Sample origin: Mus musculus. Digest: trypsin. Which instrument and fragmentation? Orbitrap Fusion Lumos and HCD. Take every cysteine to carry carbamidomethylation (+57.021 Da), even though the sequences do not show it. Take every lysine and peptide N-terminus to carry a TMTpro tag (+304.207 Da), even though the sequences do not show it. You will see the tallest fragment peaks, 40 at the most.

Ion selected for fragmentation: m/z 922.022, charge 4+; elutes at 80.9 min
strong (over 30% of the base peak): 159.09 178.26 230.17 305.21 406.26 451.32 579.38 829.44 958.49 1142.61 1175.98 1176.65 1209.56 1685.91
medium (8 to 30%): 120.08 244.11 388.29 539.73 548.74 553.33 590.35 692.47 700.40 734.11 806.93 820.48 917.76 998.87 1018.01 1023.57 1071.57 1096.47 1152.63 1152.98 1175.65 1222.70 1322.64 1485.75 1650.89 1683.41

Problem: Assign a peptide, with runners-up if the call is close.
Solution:
  TFFEELAVEDKQAGEEEKLQK | very strong, 99%

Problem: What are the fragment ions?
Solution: {"120.08": "Imm-F", "305.21": "intact tag", "406.26": "b1", "451.32": "y1", "553.33": "b2", "579.38": "y2", "692.47": "y3", "700.40": "b3", "734.11": "y11+++", "820.48": "y9++", "829.44": "b4", "917.76": "p-NH3++++", "958.49": "b5", "1023.57": "b12++", "1071.57": "b6", "1142.61": "b7", "1222.70": "y13++", "1485.75": "b10"}

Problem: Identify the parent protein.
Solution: ATP-binding cassette sub-family F member 1 (Abcf1, Q6P542), residues 40 to 60.